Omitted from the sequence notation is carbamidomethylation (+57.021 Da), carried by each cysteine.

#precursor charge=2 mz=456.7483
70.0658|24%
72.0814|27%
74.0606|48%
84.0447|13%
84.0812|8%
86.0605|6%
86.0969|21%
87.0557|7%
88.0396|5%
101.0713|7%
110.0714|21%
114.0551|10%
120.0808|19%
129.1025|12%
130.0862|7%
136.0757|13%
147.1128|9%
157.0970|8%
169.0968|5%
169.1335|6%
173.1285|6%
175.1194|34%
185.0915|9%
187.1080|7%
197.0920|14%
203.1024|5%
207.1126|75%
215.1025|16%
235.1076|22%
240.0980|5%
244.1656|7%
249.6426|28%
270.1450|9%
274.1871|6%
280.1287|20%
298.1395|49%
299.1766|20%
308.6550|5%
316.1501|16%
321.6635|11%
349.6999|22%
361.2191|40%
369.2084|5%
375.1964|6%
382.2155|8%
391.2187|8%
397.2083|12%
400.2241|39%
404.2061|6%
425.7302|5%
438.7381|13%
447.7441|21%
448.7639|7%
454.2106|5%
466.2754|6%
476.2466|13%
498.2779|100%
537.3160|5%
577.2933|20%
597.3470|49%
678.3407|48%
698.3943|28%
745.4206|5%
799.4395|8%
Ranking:
1. (ac)-ATTVHSVR: near certain, 99%
Modified residues: acetylation on the N-terminus
Molecular formula: C38H65N13O13
Calculated monoisotopic mass: 911.4825 Da
Residues whose order the peaks leave open: none
Peak labels: 498.2779 is y4 | 597.3470 is y5 | 298.1395 is b3-H2O | 74.0606 is imm(T) | 361.2191 is y3 | 400.2241 is y7++ | 175.1194 is y1 | 249.6426 is y4++ | 698.3943 is y6 | 72.0814 is imm(V) | 349.6999 is y6++ | 447.7441 is p-H2O++ | 110.0714 is imm(H) | 299.1766 is y5++ | 215.1025 is b2 | 316.1501 is b3 | 197.0920 is b2-H2O | 397.2083 is b4-H2O | 114.0551 is b1 | 185.0915 is internal-TT-H2O | 391.2187 is y7-H2O++ | 799.4395 is y7 | 187.1080 is a2 | 274.1871 is y2 | 86.0605 is a1 | 203.1024 is internal-TT

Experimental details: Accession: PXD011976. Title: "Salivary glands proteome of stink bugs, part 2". In terms of species, the sample is from Nezara viridula. Sample conditions: material: salivary glands; sex and stage: mature female; extract: soluble protein extract, trypsin digest. The proteins had been digested by trypsin. MS used: Q Exactive Plus.